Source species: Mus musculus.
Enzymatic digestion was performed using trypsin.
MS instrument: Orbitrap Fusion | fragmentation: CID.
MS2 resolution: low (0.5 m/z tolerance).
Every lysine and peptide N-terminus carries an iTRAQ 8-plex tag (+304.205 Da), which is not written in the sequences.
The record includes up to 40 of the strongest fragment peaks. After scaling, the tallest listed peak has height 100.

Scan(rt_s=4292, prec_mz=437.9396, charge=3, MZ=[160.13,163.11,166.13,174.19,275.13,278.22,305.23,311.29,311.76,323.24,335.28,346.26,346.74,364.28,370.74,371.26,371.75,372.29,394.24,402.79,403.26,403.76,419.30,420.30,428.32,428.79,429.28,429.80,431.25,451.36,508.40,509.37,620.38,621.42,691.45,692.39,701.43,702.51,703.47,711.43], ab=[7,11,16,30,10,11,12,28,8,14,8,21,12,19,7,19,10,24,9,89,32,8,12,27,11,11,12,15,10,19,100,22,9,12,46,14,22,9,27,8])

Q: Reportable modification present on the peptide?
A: No modifications to list.

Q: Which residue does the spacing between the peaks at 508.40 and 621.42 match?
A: The observed gap, 113.02, agrees with the residue mass of leucine or isoleucine (L/I), 113.08.

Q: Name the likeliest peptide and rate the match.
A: DSLALGK [very strong]

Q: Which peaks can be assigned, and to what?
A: b4++ at 346.26 | b5++ at 402.79 | b1+ at 420.30 | b6++ at 431.25 | y1+ at 451.36 | y2+ at 508.40 | y2+ isotope at 509.37 | b3+ at 620.38 | y3+ at 621.42 | b4+ at 691.45 | b4+ isotope at 692.39

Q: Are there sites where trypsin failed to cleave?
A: No site was missed.